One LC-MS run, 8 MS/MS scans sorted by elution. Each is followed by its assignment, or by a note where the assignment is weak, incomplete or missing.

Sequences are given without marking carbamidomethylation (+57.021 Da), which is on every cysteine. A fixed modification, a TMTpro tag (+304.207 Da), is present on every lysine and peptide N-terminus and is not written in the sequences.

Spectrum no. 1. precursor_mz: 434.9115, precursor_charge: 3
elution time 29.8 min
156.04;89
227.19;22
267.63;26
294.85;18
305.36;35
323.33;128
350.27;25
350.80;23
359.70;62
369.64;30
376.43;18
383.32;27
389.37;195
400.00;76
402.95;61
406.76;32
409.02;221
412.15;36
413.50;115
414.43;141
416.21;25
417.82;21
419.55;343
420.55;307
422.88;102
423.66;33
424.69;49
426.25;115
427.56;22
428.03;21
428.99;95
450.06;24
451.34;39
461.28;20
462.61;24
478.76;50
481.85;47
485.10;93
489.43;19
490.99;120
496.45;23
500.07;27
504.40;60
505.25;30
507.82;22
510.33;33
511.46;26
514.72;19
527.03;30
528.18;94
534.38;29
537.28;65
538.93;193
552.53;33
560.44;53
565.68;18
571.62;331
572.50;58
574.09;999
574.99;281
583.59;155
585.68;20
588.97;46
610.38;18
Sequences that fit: unknown

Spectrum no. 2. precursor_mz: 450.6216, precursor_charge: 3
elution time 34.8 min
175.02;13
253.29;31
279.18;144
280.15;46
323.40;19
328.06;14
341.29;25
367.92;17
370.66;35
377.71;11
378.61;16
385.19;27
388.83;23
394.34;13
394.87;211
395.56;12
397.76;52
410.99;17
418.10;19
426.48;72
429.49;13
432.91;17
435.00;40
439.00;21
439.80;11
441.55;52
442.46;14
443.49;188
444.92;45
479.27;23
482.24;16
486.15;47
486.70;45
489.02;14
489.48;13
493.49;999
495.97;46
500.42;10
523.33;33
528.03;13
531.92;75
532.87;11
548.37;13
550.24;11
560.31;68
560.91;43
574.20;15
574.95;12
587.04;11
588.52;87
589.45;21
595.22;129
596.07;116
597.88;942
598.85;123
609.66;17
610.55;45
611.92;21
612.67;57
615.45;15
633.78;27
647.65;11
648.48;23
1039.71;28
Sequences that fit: no confident match

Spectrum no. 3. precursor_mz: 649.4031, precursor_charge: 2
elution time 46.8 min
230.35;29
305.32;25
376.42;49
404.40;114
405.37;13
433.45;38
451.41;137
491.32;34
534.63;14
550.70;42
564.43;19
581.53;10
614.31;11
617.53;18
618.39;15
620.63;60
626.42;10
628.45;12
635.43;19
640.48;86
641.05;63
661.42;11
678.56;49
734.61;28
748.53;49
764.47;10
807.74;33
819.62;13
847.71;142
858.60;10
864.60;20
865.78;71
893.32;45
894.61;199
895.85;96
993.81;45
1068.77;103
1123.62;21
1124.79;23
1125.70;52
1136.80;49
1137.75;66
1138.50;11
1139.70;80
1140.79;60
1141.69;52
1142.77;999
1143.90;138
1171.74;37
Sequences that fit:
1. EGSVAVK - 0.35
2. GADSIVK - 0.05
3. anything else - 0.60
Marked peaks, taking the likeliest candidate: 404.40 [y(5)++]; 433.45 [y(1)-H2O+]; 451.41 [y(1)+]; 491.32 [b(2)+]; 640.48 [precursor-H2O++]; 748.53 [b(5)+]; 807.74 [y(5)+]; 847.71 [b(6)+]

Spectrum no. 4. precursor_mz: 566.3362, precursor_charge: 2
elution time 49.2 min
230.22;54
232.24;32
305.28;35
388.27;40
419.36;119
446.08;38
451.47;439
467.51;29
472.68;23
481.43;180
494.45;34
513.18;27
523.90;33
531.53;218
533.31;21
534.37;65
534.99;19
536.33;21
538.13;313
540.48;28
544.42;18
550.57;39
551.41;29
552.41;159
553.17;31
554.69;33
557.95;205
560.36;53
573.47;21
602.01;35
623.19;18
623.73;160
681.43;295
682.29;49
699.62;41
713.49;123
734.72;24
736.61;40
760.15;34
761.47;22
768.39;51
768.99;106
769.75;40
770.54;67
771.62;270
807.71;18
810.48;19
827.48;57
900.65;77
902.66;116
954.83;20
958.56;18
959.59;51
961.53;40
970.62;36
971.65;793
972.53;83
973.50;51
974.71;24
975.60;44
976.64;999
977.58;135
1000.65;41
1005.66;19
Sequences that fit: no peptide assigned

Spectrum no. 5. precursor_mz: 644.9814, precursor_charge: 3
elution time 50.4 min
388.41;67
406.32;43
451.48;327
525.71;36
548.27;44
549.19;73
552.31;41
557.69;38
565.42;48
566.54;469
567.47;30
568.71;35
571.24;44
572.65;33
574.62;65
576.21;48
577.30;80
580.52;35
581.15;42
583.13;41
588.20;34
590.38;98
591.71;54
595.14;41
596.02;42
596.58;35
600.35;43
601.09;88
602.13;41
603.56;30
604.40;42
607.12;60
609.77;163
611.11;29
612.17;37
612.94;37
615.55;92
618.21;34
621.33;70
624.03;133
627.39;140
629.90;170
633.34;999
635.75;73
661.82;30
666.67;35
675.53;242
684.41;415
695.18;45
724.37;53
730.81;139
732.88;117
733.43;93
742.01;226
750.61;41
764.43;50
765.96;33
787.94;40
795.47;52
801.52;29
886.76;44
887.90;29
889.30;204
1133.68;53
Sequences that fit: none found

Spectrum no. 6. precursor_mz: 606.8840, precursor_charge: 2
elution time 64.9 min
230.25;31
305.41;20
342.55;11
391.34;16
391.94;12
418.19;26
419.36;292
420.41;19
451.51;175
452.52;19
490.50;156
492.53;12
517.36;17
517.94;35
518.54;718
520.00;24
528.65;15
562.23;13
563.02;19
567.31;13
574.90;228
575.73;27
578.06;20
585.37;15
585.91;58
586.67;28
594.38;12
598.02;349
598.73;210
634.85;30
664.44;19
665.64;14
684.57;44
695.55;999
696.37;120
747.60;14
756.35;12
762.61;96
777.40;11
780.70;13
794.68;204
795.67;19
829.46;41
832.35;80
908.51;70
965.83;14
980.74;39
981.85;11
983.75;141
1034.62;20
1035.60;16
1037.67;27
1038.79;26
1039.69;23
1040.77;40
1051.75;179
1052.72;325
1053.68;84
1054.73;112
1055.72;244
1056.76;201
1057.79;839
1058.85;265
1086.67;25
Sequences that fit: unknown

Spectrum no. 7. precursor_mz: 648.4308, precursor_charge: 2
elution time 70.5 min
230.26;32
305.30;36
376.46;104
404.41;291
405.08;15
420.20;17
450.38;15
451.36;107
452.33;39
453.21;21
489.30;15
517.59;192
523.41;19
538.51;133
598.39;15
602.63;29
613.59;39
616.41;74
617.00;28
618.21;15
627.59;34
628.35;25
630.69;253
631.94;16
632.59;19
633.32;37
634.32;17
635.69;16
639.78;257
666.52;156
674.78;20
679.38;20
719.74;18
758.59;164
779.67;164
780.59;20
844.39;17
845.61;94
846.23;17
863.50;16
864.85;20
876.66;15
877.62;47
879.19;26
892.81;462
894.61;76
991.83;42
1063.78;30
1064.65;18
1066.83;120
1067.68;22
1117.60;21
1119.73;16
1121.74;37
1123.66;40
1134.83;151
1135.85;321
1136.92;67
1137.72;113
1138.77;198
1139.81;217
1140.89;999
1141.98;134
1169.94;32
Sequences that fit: not identified

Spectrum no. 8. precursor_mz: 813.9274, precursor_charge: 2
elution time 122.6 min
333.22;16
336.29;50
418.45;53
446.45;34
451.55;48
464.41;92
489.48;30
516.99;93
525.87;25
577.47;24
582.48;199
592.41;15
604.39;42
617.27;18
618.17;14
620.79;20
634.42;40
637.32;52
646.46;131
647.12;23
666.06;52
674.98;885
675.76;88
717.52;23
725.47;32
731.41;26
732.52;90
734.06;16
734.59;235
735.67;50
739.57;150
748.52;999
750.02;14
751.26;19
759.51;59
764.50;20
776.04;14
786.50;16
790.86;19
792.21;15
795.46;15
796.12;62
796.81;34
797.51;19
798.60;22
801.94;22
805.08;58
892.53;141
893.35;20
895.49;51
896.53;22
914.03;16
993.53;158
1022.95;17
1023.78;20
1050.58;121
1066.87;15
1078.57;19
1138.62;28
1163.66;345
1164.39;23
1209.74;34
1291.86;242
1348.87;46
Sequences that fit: unknown

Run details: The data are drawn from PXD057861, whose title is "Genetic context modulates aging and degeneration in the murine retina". The sample analysed here came from Mus musculus. The sample: material: retina; mixed conditions: nine mouse strains at 4, 12 and 18 months, both sexes, plus pooled carrier channel. For digestion, trypsin was used. Acquisition details: instrument Orbitrap Eclipse, fragmentation CID. Fragment masses are of low resolution, good to about 0.5 m/z.